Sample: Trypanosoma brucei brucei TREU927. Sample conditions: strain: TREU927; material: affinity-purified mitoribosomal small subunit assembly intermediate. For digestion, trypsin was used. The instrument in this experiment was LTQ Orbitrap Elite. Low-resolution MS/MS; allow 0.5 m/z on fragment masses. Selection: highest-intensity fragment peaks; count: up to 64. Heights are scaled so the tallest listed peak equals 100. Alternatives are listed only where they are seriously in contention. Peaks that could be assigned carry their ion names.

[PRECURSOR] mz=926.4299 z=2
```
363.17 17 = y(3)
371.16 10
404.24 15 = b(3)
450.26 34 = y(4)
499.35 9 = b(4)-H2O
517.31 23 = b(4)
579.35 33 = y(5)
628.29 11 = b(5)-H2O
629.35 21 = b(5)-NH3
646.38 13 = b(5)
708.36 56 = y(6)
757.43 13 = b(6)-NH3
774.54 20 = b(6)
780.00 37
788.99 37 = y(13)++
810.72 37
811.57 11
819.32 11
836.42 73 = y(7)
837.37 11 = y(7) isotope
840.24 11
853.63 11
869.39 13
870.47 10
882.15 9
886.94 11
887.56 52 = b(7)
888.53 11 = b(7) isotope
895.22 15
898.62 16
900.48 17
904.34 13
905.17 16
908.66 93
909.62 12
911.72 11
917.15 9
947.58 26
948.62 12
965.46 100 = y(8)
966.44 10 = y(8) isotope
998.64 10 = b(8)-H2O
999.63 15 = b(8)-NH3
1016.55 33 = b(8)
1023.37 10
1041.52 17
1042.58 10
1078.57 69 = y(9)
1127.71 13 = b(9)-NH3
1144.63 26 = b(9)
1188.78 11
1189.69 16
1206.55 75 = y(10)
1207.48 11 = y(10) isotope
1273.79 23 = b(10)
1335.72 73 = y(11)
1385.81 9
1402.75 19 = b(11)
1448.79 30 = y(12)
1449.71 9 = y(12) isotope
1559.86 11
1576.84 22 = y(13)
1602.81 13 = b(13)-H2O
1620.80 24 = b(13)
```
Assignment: FQQLEQLEQEESMGR (confidence 0.99)
Chemical formula: C77H122N22O29S | Monoisotopic mass: 1850.8469 Da | Protein: Flagellar attachment zone protein 1 conserved domain-containing protein (TB927.1.4310, Q4GYE7) | Position in protein: 1147-1161 | Organism: Trypanosoma brucei